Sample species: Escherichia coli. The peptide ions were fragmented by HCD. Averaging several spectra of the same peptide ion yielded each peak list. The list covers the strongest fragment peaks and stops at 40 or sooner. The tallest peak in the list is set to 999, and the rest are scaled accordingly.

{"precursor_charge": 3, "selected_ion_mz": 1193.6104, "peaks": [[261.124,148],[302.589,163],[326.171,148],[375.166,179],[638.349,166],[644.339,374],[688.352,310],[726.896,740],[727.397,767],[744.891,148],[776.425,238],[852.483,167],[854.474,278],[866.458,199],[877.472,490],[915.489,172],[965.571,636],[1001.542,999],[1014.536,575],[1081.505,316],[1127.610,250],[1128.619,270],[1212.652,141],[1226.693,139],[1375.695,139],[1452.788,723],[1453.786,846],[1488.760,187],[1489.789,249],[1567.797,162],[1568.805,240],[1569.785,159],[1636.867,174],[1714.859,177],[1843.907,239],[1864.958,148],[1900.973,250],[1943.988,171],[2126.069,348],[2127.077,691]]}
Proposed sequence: RTAVSEPLFPN[+0.9840]YLFVEFDPEVIHTTTINATR
Match probability: 90%
Mods: deamidation on N11 | Calculated mass: 3577.8093 Da | Intensity explained: 70% | Bond coverage: 14 of 30 | From protein: Transcription antitermination protein RfaH (rfaH, P0AFW0) | Position in protein: 43-73
Labelled peaks: 776.425: y7, 877.472: y8, 1014.536: y9, 1127.610: y10, 1226.693: y11, 1452.788: y13, 726.896: y13++, 1567.797: y14, 1714.859: y15, 1843.907: y16, 644.339: b6, 854.474: b8, 1001.542: b9, 1489.789: b13, 1636.867: b14, 1864.958: b16, 2127.077: b18, 326.171: internal PEV, 727.397: y13++ isotope, 1128.619: y10 isotope, 1453.786: y13 isotope, 1568.805: y14 isotope, 1569.785: y14 2nd isotope